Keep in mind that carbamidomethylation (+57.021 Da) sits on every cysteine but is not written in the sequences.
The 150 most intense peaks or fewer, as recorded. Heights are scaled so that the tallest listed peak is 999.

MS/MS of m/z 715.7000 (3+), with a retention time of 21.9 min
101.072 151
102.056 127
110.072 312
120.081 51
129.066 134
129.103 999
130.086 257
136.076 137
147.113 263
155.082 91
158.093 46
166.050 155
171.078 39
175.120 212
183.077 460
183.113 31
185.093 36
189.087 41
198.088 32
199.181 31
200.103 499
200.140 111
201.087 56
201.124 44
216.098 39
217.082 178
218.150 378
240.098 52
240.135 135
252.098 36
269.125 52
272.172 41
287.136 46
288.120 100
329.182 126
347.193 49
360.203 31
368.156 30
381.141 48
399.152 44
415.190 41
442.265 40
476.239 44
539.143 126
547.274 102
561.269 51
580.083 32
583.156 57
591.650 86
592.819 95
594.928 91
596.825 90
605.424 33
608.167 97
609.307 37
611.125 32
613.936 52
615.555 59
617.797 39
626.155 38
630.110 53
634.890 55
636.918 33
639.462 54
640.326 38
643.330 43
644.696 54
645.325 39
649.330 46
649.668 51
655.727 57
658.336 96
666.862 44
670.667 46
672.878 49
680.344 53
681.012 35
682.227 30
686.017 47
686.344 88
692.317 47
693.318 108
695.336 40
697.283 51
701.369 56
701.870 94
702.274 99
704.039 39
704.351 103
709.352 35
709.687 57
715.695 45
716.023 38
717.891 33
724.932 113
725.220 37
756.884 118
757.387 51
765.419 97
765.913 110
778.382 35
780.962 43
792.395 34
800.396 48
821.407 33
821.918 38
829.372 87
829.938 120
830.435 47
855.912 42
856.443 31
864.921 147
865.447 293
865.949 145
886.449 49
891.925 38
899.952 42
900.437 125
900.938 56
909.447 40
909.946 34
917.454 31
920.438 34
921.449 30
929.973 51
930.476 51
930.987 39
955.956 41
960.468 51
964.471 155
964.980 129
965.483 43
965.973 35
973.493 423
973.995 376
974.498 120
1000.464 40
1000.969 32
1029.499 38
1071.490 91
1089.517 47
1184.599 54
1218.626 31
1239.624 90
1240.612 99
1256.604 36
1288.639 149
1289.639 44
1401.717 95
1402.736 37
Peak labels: 147.11 -> y1 +K | 218.15 -> y2 +A | 347.19 -> y3 +E | 476.24 -> y4 +E | 547.27 -> y5 +A | 960.47 -> y8 +RQE | 1089.52 -> y9 +E | 609.31 -> y10++ +K | 1288.64 -> y11 +A | 1401.72 -> y12 +L | 701.37 -> y12++ | 765.42 -> y13++ +K | 829.94 -> y14++ +E | 865.45 -> y15++ +A | 929.97 -> y16++ +E | 973.49 -> y17++ +S | 649.33 -> y17+++ | 200.10 -> b2 +AQ | 287.14 -> b3 +S | 899.95 -> b16++ | 964.47 -> b17++ +E | 129.10 -> y1-H2O | 130.09 -> y1-NH3 | 200.14 -> y2-H2O | 201.12 -> y2-NH3 | 329.18 -> y3-H2O | 856.44 -> y15-H2O++ | 183.08 -> b2-NH3 | 269.13 -> b3-H2O | 399.15 -> b4-NH3 | 955.96 -> b17-NH3++ | 709.69 -> parent-H2O+++ | 715.70 -> parent+++ | 288.12 -> internal SEA | 442.27 -> internal AEKL | 101.07 -> imm Q | 102.06 -> imm E | 649.67 -> y17+++ M+1 | 701.87 -> y12++ M+1 | 830.44 -> y14++ M+1 | 865.95 -> y15++ M+1 | 930.48 -> y16++ M+1 | 964.98 -> b17++ M+1 | 965.48 -> b17++ M+2 | 974.00 -> y17++ M+1 | 974.50 -> y17++ M+2 | 1289.64 -> y11 M+1
Leading candidate: AQSEAEKLAKERQEAEEAK
Match probability: 99%
Elemental formula: C88H149N27O35
Calculated monoisotopic mass: 2144.0709 Da
Protein: Moesin (MSN, P26038)
Position in protein: 382-400
Order not fixed by the main ion series: A1-Q2, R12-E14

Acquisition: Derived from Homo sapiens. Experimental condition: material: peripheral blood mononuclear cells; treatment: untreated control; extract: cytoplasmic proteins; method: LC-MS/MS, Q Exactive. The protease used was trypsin. Fragmented by HCD.